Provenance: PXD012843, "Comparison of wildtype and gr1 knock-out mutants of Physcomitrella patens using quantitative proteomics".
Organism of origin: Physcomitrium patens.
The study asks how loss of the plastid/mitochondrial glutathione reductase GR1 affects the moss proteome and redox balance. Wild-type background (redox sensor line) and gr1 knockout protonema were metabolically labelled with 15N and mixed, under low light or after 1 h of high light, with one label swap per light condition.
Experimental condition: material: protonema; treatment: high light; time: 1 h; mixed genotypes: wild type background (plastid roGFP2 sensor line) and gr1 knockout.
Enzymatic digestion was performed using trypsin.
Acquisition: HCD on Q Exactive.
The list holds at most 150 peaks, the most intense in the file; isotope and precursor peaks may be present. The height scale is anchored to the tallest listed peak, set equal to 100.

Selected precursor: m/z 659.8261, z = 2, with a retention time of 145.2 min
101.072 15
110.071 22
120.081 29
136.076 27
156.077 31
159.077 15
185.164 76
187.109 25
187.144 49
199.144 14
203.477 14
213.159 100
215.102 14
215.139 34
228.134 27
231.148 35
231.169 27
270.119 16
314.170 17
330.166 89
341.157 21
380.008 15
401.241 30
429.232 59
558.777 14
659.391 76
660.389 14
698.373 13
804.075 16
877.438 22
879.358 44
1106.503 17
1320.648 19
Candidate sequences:
#1 VLVQFEDFANH 99%
PTMs: none
Molecular formula: C61H87N15O18
Monoisotopic mass: 1317.6354 Da
Error: +1.7 ppm
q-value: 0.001
Observed mass: 1317.638 Da
Cleavage: one end was not made by the enzyme
Annotated peaks: y1+ (156.077), y2+ (270.119), y3+ (341.157), y7+ (879.358), b2+ (213.159), a2+ (185.164), immonium Q (101.072), immonium H (110.071), immonium F (120.081)